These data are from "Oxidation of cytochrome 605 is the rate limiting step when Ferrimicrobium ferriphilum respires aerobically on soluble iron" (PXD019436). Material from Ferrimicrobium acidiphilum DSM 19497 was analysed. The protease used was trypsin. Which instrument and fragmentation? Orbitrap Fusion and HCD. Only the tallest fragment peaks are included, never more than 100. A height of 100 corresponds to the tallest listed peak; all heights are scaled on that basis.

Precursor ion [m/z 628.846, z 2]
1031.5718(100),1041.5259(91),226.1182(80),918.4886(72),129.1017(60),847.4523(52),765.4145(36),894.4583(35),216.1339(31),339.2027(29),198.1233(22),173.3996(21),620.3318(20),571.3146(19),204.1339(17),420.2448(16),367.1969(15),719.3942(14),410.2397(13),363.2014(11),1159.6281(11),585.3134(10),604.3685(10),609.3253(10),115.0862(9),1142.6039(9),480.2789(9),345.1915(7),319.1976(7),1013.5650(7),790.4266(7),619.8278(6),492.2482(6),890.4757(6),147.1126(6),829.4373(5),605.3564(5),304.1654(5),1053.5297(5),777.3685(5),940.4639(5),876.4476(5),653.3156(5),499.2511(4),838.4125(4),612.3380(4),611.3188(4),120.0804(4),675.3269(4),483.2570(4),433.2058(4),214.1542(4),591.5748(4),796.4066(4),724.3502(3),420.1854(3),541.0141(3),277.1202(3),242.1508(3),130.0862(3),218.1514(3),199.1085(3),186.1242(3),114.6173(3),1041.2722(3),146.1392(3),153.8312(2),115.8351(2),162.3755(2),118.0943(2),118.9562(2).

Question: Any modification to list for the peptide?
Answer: No, none to report.

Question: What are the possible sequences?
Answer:
1) PQLAGADALTTAK (99%)

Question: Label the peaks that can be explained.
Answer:
129.10,y1-H2O
130.09,y1-NH3
147.11,y1
198.12,a2
214.15,internal QL-CO
218.15,y2
226.12,b2
242.15,internal QL
319.20,y3
339.20,b3
410.24,b4
420.24,y4
571.31,y12-H2O²⁺
604.37,y6
620.33,p-NH3²⁺
719.39,y7
790.43,y8
829.44,y9-H2O
847.45,y9
918.49,y10
1013.57,y11-H2O
1031.57,y11
1142.60,y12-NH3
1159.63,y12

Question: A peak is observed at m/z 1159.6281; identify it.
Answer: You are looking at y12 at m/z 1159.6281, which corresponds to the last 12 residues (QLAGADALTTAK), charge 1+.